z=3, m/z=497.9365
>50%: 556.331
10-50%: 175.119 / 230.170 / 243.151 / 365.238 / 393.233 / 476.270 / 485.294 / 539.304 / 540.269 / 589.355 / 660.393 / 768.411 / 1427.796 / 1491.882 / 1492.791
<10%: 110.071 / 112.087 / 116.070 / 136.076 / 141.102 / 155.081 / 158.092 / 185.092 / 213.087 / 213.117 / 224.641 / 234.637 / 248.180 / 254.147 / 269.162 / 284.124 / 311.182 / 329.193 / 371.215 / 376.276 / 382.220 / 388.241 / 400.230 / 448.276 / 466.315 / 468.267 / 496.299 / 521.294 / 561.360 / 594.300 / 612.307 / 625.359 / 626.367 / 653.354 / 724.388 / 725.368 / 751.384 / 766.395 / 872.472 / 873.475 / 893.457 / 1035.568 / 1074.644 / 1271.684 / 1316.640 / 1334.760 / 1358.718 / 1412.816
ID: [+229.1629]-YM[+15.9949]LAPDAPGRR
Match confidence: secure, 99%
PTMs: a TMT 6/10/11-plex tag on the N-terminus and oxidation on M2
Share of listed intensity explained: 72%
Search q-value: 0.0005
From protein: Collagen alpha-1(VII) chain (COL7A1, Q02388)
Protein positions: 1144-1154
Taxon: Homo sapiens
Neutral mass: 1490.788 Da
What each peak is: 175.119: y1; 388.241: y3; 485.294: y4; 243.151: y4^2+; 556.331: y5; 768.411: y7; 393.233: b1; 540.269: b2; 653.354: b3; 724.388: b4; 158.092: y1-17; 371.215: y3-17; 468.267: y4-17; 234.637: y4-17^2+; 539.304: y5-17; 751.384: y7-17; 1035.568: y10-64; 476.270: b2-64; 589.355: b3-64; 660.393: b4-64; 872.472: b6-64; 365.238: a1; 625.359: a3; 155.081: internal PG; 185.092: internal PD-28; 213.087: internal PD; 284.124: internal APD; 311.182: internal PGR; 382.220: internal APGR; 594.300: internal PDAPGR; 112.087: imm R-17; 136.076: imm Y; 230.170: intact tag

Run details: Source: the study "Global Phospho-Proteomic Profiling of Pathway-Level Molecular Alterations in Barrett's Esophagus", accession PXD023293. The sample derives from Homo sapiens. Biopsies lysed in 8 M urea, homogenized, reduced/alkylated, trypsin digested, TMT-11plex labelled and pooled; offline reverse-phase fractionation (discovery cohort); TiO2 phosphopeptide enrichment; Easy nLC 1200 nanoflow LC on Q Exactive HF-X, HCD; MaxQuant search. Recorded for this sample: material: esophageal biopsy; multiplexed: Barrett's esophagus, paired adjacent normal and non-Barrett's control biopsies. Proteins were cut into peptides with trypsin. Instrument of acquisition: Q Exactive HF-X. The peak lists were processed by MaxQuant, which moves fragments of known charge to their 1+ m/z.